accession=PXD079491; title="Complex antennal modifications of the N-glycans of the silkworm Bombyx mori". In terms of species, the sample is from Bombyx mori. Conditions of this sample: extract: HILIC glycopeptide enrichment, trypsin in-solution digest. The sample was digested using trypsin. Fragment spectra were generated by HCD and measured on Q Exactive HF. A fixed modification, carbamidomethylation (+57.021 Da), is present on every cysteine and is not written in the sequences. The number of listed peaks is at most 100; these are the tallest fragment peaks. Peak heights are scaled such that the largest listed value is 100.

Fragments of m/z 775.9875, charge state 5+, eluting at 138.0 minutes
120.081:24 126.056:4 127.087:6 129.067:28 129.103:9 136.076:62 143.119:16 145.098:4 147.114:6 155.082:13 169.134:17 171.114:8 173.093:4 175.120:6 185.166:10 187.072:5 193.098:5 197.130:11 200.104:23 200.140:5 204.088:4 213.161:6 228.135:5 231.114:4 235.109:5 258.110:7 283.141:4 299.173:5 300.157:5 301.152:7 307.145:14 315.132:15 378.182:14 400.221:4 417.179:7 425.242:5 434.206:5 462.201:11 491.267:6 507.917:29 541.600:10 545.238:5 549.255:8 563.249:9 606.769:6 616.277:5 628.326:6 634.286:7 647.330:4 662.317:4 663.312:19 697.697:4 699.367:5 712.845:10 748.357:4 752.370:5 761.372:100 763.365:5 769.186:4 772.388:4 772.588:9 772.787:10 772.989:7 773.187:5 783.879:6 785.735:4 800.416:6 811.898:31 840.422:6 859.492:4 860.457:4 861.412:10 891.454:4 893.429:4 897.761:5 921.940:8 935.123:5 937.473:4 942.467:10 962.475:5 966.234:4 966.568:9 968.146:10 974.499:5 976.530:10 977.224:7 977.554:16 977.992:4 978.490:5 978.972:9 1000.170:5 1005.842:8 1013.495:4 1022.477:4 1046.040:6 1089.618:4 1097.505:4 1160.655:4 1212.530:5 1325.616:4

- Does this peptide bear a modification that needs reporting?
  No, none to report.

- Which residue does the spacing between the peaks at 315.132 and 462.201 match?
  Between the peaks lies a gap of 147.069, matching phenylalanine (F), for which the residue mass is 147.068.

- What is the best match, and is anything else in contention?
  GAADFTAQVIVLNHPGQISNGYTPVLDCHTAHIACK (confidence 99%)

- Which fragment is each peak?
  y1 = 147.11 | y2 = 307.15 | y3 = 378.18 | y4 = 491.27 | y5 = 628.33 | y6 = 699.37 | y7 = 800.42 | y8 = 937.47 | y9 = 1097.51 | y9^2+ = 549.26 | y10 = 1212.53 | y10^2+ = 606.77 | y11 = 1325.62 | y11^2+ = 663.31 | y12^2+ = 712.85 | y13^2+ = 761.37 | y13^3+ = 507.92 | y14^2+ = 811.90 | y14^3+ = 541.60 | y15^2+ = 893.43 | y16^2+ = 921.94 | y18^2+ = 1022.48 | y25^3+ = 935.12 | y26^3+ = 968.15 | y27^3+ = 1005.84 | b2 = 129.07 | b3 = 200.10 | b4 = 315.13 | b5 = 462.20 | b6 = 563.25 | b7 = 634.29 | b9 = 861.41 | b10 = 974.50 | b17^2+ = 860.46 | b21^2+ = 1046.04 | y1-18 = 129.10 | y13-18^2+ = 752.37 | b6-18 = 545.24 | b7-18 = 616.28 | a5 = 434.21 | prec-18^5+ = 772.39 | prec-17^5+ = 772.59 | internal PG-28 = 127.09 | internal TA-28 = 145.10 | internal PG = 155.08 | internal PV-28 = 169.13 | internal TA = 173.09 | internal VI-28 = 185.17 | internal AD = 187.07 | internal PV = 197.13 | internal QV-28 = 200.14 | internal VI = 213.16 | internal QV = 228.14 | internal AAD = 258.11 | internal PGQ = 283.14 | internal AQV = 299.17 | internal TAQ = 301.15 | internal TAQV = 400.22 | internal PVLD = 425.24 | F immonium = 120.08 | Y immonium = 136.08 | prec-17^5+ isotope = 772.79 | prec-17^5+ 2nd isotope = 772.99 | prec-17^5+ 3rd isotope = 773.19

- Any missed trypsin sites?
  No.

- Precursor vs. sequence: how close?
  Since the calculated m/z is 775.9849, the error works out to +3.3 ppm.

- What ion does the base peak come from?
  m/z 761.372 is y13^2+: the last 13 residues (PVLDCHTAHIACK), charge 2+.